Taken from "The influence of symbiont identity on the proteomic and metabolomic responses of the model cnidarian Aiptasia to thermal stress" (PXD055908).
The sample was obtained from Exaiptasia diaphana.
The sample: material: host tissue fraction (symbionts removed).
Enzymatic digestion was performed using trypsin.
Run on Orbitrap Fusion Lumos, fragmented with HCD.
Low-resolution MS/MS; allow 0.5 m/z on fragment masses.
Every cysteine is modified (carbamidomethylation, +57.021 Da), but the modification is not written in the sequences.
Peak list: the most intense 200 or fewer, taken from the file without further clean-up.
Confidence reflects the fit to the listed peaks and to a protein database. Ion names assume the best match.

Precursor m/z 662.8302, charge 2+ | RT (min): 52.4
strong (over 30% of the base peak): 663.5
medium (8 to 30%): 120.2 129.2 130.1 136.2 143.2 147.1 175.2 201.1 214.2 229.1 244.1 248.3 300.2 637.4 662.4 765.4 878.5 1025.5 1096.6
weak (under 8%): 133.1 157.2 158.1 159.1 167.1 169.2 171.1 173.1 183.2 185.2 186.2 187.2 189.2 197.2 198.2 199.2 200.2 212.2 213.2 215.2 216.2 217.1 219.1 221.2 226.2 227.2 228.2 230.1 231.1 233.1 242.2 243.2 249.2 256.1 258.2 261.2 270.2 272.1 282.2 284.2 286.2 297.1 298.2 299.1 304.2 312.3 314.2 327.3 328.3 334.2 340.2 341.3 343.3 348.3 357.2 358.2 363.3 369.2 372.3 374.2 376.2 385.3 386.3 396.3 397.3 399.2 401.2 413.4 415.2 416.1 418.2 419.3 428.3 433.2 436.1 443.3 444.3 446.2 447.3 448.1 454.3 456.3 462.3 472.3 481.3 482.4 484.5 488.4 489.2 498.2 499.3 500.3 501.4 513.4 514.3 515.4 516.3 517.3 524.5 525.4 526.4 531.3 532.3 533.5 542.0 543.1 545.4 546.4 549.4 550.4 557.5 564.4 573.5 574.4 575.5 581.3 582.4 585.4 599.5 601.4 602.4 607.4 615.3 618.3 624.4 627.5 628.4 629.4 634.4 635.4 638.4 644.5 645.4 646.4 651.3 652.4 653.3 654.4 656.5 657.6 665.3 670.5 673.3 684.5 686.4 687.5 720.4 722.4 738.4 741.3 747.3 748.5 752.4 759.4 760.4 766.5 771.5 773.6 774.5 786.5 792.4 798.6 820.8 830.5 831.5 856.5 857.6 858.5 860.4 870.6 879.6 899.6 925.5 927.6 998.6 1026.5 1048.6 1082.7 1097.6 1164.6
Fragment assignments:
175.2 y1
304.2 y2
433.2 y3
637.4 y5
765.4 y6
878.5 y7
1025.5 y8
1096.6 y9
229.1 b2
300.2 b3
447.3 b4
157.2 y1-H2O
282.2 b3-H2O
201.1 a2
120.2 immonium F
638.4 y5 13C
766.5 y6 13C
879.6 y7 13C
1026.5 y8 13C
1097.6 y9 13C
Proposed sequence: VEAFLQGFEER (confidence 99%)
Mods: none
Chemical formula: C60H89N15O19
Monoisotopic mass: 1323.6459 Da
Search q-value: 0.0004
Protein: Insulin-degrading enzyme (A0A913WPL3)
Protein positions: 779-789
Species: Exaiptasia diaphana
Order not fixed by the main ion series: V1-E2, G7-F8